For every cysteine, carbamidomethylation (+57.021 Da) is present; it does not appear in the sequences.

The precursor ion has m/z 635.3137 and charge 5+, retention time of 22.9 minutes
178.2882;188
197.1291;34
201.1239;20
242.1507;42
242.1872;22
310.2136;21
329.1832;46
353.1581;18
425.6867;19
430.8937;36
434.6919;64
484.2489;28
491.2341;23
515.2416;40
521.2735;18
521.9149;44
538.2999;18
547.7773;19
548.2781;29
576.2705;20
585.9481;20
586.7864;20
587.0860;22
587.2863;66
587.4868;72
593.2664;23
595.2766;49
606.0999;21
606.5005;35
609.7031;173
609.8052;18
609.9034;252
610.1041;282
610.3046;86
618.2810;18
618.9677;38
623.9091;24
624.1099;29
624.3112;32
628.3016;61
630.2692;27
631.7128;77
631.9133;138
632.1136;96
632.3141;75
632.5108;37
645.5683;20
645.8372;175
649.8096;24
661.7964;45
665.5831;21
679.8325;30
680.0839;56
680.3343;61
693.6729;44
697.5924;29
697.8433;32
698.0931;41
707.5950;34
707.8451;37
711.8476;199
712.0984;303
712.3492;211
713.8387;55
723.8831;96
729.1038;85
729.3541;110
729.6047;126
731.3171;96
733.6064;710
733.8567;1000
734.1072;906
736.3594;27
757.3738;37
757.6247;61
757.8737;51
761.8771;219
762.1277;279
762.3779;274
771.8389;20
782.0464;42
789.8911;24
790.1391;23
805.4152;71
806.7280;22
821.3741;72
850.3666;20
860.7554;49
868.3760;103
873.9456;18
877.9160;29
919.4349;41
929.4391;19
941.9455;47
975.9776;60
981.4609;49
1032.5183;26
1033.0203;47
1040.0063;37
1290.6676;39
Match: GAISGAHHVHQMAEHYGVPVILHTDHCAK
Confidence: 99%
Modifications: only the fixed ones
Monoisotopic mass: 3171.5243 Da
Precursor error: +2.5 ppm
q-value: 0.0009
Neutral mass: 3171.532 Da
Specificity: one end was not made by the enzyme
Order not fixed by the main ion series: G5-H10, M12-E14, P19-V20, H26-K29
Peak annotations: 515.2416 y4, 630.2692 y5, 731.3171 y6, 868.3760 y7, 434.6919 y7++, 981.4609 y8, 491.2341 y8++, 547.7773 y9++, 1290.6676 y11, 645.8372 y11++, 430.8937 y11+++, 723.8831 y13++, 805.4152 y14++, 873.9456 y15++, 587.0860 y26^5, 609.7031 y27^5, 623.9091 y28^5, 242.1507 b3, 329.1832 b4, 484.2489 b10++, 548.2781 b11++, 713.8387 b14++, 521.9149 b15+++, 576.2705 b16+++, 595.2766 b17+++, 941.9455 b18++, 628.3016 b18+++, 1040.0063 b20++, 693.6729 b20+++, 201.1239 y2-NH3, 850.3666 y7-H2O, 425.6867 y7-H2O++, 631.7128 prec-H2O^5, 631.9133 prec-NH3^5, 587.2863 y26^5 isotope, 587.4868 y26^5 2nd isotope, 609.9034 y27^5 isotope, 610.1041 y27^5 2nd isotope, 610.3046 y27^5 3rd isotope, 624.1099 y28^5 isotope, 624.3112 y28^5 2nd isotope, 632.1136 prec-NH3^5 isotope, 632.3141 prec-NH3^5 2nd isotope, 632.5108 prec-NH3^5 3rd isotope

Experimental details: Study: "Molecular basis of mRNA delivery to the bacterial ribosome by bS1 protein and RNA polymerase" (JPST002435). The sample analysed here came from Escherichia coli. Sample conditions: fraction: peptide SEC fraction 5. The proteins were cleaved with trypsin. Acquisition details: instrument Orbitrap Fusion Lumos, fragmentation HCD.